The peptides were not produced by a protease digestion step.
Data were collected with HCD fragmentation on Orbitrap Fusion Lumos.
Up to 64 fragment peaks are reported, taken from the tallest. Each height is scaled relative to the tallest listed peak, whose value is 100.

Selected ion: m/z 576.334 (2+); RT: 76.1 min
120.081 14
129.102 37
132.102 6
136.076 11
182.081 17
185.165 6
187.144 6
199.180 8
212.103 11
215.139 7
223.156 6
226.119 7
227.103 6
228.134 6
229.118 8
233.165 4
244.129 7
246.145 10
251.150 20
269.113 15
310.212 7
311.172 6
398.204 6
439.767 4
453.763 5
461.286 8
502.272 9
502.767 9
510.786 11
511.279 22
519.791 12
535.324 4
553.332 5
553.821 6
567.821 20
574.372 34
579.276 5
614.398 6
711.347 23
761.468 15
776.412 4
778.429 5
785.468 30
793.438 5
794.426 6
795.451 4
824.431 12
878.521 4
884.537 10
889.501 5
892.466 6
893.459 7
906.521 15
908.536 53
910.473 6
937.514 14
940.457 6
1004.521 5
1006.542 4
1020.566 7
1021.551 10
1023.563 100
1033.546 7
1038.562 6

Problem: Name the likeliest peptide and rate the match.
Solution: KDFFRVLNL
Posterior probability: 0.99
Other candidates: none

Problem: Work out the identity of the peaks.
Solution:
  132.10 y1+
  246.15 y2+
  614.40 y5+
  761.47 y6+
  908.54 y7+
  1023.56 y8+
  244.13 b2+
  793.44 b6+
  906.52 b7+
  453.76 b7++
  1020.57 b8+
  510.79 b8++
  228.13 y2-H2O+
  229.12 y2-NH3+
  1006.54 y8-NH3+
  226.12 b2-H2O+
  227.10 b2-NH3+
  776.41 b6-NH3+
  889.50 b7-NH3+
  502.27 b8-NH3++
  878.52 a7+
  567.82 p-NH3++
  120.08 immonium F

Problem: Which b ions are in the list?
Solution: b2, b6, b7 and b8.

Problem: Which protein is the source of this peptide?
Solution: Nuclear prelamin A recognition factor (NARF, Q9UHQ1), residues 74 to 82.

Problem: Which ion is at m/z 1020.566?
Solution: The ion observed at m/z 1020.566 is b8+. It represents the first 8 residues (KDFFRVLN), charge 1+.